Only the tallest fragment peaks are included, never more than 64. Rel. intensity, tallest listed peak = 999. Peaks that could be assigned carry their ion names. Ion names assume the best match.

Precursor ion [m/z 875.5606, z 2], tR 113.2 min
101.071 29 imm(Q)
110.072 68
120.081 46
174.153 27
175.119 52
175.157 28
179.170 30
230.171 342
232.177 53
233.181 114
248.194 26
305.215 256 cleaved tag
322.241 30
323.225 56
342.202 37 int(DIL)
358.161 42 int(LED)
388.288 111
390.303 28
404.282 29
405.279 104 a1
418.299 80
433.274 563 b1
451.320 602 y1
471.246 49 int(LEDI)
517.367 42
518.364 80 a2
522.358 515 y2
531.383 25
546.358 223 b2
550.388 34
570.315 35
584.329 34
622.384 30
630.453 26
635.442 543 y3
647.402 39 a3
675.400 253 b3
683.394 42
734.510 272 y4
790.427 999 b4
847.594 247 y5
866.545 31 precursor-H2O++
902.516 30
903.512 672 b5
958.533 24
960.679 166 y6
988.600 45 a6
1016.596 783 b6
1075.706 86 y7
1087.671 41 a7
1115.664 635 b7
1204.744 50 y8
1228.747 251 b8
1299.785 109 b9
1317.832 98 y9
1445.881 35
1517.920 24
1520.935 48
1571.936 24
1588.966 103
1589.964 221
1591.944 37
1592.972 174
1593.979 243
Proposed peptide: (+304.21)-QLEDILVLAK(+304.21), probability 0.90
Molecular formula: C68[13C]14H142N14[15N]4O22 | Mass error: +9.7 ppm | Backbone bonds with an ion: 9 of 9 | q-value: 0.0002 | From protein: Microtubule-actin cross-linking factor 1, isoforms 6/7 (MACF1, O94854) | Precursor neutral mass: 1749.107 Da | Residues whose order the peaks leave open: none

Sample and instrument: Experimental condition: organism: Homo sapiens; influenza A virus; strain: A549; material: cells; fraction: F13. Cleaved with trypsin. Fragmentation = HCD.